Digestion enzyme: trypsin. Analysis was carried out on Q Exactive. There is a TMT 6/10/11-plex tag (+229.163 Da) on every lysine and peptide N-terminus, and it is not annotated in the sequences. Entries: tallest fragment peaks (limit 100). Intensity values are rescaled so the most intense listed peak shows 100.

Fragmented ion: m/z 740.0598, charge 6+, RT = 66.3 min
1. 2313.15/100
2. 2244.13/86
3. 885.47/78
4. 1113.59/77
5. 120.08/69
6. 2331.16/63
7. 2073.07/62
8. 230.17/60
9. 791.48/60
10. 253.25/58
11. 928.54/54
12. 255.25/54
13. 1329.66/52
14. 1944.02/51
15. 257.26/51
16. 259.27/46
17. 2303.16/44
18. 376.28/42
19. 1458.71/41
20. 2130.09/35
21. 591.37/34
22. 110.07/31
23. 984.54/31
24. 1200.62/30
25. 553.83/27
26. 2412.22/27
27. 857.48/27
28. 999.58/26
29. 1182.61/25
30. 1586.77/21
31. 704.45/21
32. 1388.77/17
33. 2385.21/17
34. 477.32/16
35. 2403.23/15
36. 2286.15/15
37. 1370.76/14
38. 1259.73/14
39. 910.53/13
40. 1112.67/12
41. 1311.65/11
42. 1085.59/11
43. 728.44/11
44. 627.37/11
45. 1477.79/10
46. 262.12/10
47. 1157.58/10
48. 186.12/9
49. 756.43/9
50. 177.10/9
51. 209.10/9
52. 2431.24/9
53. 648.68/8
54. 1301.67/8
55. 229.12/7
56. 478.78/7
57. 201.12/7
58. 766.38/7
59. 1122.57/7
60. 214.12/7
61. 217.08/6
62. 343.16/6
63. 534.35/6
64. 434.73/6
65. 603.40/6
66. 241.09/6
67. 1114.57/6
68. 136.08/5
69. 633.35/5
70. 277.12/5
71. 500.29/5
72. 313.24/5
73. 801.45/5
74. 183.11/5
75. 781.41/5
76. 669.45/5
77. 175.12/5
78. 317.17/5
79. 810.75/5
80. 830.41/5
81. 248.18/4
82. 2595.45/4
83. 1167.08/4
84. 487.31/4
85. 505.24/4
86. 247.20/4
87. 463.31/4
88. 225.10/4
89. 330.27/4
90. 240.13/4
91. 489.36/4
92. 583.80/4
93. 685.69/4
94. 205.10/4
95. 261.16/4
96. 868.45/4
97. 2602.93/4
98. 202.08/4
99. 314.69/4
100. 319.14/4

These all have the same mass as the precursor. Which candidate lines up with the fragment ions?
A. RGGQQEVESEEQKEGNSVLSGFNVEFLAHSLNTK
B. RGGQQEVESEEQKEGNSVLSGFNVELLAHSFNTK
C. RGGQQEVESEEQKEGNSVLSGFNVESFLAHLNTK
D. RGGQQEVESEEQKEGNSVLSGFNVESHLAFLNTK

A, which is RGGQQEVESEEQKEGNSVLSGFNVEFLAHSLNTK. The counts of b and y ions that match are 29 for A, 23 for B, 24 for C and 24 for D.

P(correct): 99%
Assigned peaks: 376.28: y1, 477.32: y2, 591.37: y3, 704.45: y4, 791.48: y5, 928.54: y6, 999.58: y7, 500.29: y7 2+, 1112.67: y8, 1259.73: y9, 1388.77: y10, 801.45: y12 2+, 314.69: b4 2+, 756.43: b5, 885.47: b6, 984.54: b7, 1113.59: b8, 1200.62: b9, 1329.66: b10, 1458.71: b11, 1586.77: b12, 1944.02: b13, 648.68: b13 3+, 2073.07: b14, 2130.09: b15, 2244.13: b16, 1122.57: b16 2+, 2331.16: b17, 810.75: b18 3+, 910.53: y6-H2O, 1370.76: y10-H2O, 868.45: b6-NH3, 434.73: b6-NH3 2+, 1182.61: b9-H2O, 1311.65: b10-H2O, 2313.15: b17-H2O, 1157.58: b17-NH3 2+, 2412.22: b18-H2O, 728.44: a5, 857.48: a6, 1085.59: a8, 1301.67: a10, 2303.16: a17, 177.10: internal-GF-CO, 183.11: internal-LS-H2O, 186.12: internal-NV-CO, 201.12: internal-LS, 202.08: internal-NS, 205.10: internal-GF, 209.10: internal-AH, 214.12: internal-NV, 217.08: internal-ES, 225.10: internal-HS, 229.12: internal-EV, 261.16: internal-FL, 262.12: internal-FN, 277.12: internal-EF, 319.14: internal-GFN, 343.16: internal-NVE, 487.31: internal-KE, 110.07: imm(H), 120.08: imm(F), 230.17: intact tag